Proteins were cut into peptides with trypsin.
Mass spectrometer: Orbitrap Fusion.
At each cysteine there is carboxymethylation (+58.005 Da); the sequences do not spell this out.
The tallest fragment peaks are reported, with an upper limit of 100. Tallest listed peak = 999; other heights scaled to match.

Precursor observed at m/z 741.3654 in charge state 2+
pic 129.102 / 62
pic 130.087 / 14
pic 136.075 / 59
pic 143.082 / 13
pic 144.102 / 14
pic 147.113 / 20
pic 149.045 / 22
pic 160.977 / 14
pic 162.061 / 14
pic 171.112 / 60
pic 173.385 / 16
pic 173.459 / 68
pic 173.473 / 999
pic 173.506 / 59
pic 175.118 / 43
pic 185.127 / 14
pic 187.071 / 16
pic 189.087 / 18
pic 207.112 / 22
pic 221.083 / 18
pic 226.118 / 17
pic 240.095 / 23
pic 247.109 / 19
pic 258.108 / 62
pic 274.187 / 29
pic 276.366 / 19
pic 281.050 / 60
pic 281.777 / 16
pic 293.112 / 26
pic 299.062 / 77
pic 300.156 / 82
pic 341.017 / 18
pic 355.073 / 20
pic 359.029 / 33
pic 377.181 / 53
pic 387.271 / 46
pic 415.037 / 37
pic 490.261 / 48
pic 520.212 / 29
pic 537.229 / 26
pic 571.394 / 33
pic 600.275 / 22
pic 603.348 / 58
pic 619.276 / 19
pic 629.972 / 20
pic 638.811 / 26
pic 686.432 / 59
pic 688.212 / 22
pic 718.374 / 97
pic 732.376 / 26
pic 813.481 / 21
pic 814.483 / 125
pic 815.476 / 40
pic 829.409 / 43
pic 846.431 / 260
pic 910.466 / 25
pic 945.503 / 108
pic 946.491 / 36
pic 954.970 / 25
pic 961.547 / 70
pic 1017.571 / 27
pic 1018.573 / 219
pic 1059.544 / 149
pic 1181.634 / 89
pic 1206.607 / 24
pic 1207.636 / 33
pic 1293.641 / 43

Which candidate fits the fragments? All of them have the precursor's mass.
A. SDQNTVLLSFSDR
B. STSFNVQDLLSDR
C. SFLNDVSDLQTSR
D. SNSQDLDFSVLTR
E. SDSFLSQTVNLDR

Choose B, STSFNVQDLLSDR. Matched ions (b and y): 2 for A, 12 for B, 1 for C, 1 for D and 1 for E.

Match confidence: 99%
Labelled peaks: y1 (175.118), b2 (189.087), b3-18 (258.108), y3 (377.181), y4 (490.261), b5 (537.229), y5 (603.348), b6-17 (619.276), y11-17(2+) (638.811), y6 (718.374), y7-17 (829.409), y7 (846.431), y8 (945.503), y9 (1059.544), y10 (1206.607), y11 (1293.641)